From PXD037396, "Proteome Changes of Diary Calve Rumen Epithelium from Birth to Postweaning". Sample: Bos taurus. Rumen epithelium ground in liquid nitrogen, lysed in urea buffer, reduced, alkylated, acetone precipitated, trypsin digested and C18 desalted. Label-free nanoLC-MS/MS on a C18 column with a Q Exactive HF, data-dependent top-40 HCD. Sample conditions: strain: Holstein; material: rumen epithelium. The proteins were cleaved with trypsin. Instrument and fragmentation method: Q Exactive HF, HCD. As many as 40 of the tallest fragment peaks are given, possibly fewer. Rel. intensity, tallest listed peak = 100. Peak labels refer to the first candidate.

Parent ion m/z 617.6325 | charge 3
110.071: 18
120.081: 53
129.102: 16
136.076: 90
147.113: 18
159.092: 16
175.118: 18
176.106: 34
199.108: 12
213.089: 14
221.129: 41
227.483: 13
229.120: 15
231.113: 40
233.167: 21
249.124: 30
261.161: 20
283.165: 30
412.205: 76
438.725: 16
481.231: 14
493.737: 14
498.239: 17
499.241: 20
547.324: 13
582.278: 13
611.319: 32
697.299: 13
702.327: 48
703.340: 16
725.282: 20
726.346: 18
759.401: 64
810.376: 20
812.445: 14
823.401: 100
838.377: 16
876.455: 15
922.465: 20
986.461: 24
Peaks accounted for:
- 147.113: y1
- 702.327: y6
- 725.282: b7
- 838.377: b8
- 129.102: y1-H2O
- 697.299: a7
- 810.376: a8
Top hit: NGDSVMVLPTIPEEEAK, carrying a sodium ion in place of a proton (+21.982 Da) at an undetermined site (tentative)
Precursor neutral mass: 1849.876 Da